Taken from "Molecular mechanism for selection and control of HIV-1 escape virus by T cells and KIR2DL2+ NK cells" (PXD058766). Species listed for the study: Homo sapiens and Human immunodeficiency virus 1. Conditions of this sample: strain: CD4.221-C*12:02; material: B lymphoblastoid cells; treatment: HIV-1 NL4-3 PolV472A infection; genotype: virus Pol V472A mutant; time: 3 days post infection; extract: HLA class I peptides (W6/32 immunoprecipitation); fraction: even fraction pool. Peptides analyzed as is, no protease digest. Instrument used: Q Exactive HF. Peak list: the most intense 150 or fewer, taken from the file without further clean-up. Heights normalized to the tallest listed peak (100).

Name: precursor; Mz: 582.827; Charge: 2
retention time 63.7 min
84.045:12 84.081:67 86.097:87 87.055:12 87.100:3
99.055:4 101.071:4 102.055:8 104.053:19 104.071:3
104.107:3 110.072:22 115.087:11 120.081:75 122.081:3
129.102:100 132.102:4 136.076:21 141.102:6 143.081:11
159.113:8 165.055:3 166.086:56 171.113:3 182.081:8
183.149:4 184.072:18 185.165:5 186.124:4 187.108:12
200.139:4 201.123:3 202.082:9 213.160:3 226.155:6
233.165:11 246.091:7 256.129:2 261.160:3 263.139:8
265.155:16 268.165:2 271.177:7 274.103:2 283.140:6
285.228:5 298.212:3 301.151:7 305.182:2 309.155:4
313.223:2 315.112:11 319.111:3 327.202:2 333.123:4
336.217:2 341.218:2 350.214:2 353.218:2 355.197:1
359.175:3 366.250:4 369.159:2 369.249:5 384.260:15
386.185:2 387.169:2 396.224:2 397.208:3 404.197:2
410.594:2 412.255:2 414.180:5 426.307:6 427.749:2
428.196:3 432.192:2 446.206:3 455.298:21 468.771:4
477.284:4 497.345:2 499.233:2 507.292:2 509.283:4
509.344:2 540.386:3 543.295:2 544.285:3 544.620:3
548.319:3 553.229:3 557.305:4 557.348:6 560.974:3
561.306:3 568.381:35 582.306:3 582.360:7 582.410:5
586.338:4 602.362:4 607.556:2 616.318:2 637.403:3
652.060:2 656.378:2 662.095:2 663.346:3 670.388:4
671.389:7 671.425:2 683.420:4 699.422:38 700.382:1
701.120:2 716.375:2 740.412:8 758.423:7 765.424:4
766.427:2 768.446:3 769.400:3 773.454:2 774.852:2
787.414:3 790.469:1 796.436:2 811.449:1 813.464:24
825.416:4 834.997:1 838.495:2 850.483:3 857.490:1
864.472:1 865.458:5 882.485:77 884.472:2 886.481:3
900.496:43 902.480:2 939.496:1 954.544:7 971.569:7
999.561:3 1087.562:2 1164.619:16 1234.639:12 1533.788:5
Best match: AAKIALMNSVF (confidence 99%)
Intensity explained: 59%
Bond coverage: 9 of 10
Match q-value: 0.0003
From protein: LIX1-like protein (LIX1L, Q8IVB5)
Location: 164-174
Precursor neutral mass: 1163.639 Da
Interpreted peaks: 84.08: imm K-NH3 | 86.10: imm L/I | 87.06: imm N | 87.10: imm L/I 13C | 104.05: imm M | 115.09: a2+ | 120.08: imm F | 143.08: b2+ | 159.11: internal-SV-CO | 166.09: y1+ | 184.07: internal-NS-H2O | 187.11: internal-SV | 200.14: internal-AK | 202.08: internal-NS | 246.09: internal-MN | 265.16: y2+ | 271.18: b3+ | 283.14: internal-NSV-H2O | 298.21: internal-IAL | 301.15: internal-NSV | 313.22: internal-AKI | 315.11: internal-MNS-H2O | 333.12: internal-MNS | 350.21: b7++ | 359.18: internal-LMN | 366.25: b4-H2O+ | 384.26: b4+ | 426.31: internal-KIAL | 432.19: internal-MNSV | 446.21: internal-LMNS | 455.30: b5+ | 540.39: a6+ | 568.38: b6+ | 671.43: a7+ | 699.42: b7+ | 796.44: b8-NH3+ | 813.46: b8+ | 882.49: b9-H2O+ | 900.50: b9+ | 971.57: a10+ | 999.56: b10+
Another precursor seems to contribute: LPGLEPFSHYTLNVR [z=3] - 268.17: b3+ | 602.36: y5+ | 765.42: y6+ | 902.48: y7+